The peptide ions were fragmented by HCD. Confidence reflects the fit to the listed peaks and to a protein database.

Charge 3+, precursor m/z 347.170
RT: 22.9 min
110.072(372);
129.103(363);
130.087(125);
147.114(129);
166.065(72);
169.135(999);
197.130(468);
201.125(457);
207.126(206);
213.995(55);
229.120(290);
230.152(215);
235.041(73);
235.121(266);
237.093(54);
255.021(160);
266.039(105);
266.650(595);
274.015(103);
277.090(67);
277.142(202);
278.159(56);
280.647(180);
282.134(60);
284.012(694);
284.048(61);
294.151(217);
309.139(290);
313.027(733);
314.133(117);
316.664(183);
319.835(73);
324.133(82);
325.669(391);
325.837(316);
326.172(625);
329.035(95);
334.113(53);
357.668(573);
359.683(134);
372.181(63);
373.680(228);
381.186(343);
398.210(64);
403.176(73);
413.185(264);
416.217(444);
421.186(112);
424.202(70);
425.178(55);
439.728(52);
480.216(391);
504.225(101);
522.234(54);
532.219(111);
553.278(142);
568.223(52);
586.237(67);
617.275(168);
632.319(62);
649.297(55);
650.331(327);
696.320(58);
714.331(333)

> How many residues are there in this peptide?
Residue count: 9.

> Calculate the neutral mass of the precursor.
First m/z − 1.00728, then × 3: 1038.488 Da.

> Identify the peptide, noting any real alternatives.
1) PVEPHGEM[Oxidation]K (0.99)

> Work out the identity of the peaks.
147.114 y1
294.151 y2
480.216 y4
617.275 y5
309.139 y5++
714.331 y6
357.668 y6++
197.130 b2
326.172 b3
280.647 b5++
373.680 b7++
129.103 y1-H2O
130.087 y1-NH3
230.152 y2-CH4SO
416.217 y4-CH4SO
553.278 y5-CH4SO
277.142 y5-CH4SO++
650.331 y6-CH4SO
696.320 y6-H2O
325.669 y6-CH4SO++
413.185 y7-H2O++
169.135 a2
325.837 precursor-CH4SO+++
324.133 HGE internal
421.186 EPHG internal
568.223 PHGEM[Oxidation] internal
110.072 Imm-H